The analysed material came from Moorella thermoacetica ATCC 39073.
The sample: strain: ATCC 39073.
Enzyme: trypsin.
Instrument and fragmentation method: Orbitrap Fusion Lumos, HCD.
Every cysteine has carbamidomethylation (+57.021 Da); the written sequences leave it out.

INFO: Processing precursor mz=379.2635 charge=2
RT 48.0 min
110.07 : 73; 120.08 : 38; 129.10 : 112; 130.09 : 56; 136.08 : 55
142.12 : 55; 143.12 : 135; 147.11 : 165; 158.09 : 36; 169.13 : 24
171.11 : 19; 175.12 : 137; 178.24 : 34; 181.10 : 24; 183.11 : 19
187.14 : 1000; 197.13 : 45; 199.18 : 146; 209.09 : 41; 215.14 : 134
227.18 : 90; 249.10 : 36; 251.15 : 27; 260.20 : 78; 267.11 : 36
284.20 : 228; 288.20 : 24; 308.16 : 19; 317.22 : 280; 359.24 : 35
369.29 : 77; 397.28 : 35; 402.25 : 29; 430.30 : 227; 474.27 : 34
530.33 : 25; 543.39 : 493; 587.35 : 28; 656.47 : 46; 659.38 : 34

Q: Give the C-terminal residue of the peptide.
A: K (lysine).

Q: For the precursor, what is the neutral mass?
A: Taking the proton mass 1.00728 off the m/z and then multiplying by 2 gives 756.512 Da.

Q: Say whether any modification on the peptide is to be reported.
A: No, none.

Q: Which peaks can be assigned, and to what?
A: {"147.11": "y1", "260.20": "y2", "317.22": "y3", "430.30": "y4", "543.39": "y5", "656.47": "y6", "215.14": "b2", "129.10": "y1-H2O", "130.09": "y1-NH3", "197.13": "b2-H2O", "187.14": "a2", "143.12": "int(IG-CO)", "171.11": "int(IG)", "199.18": "int(II-CO)", "227.18": "int(II)", "284.20": "int(IIG)", "397.28": "int(IIIG)"}

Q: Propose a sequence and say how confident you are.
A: TIIIGLK (secure, 98%)

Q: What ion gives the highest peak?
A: The annotation at m/z 187.14 is a2, which stands for the first 2 residues (TI), charge 1+, minus CO.

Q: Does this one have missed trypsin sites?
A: None were missed.

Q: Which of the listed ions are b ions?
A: b2.

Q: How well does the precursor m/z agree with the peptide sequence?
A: Calculated m/z 379.2627 implies an error of +2.0 ppm.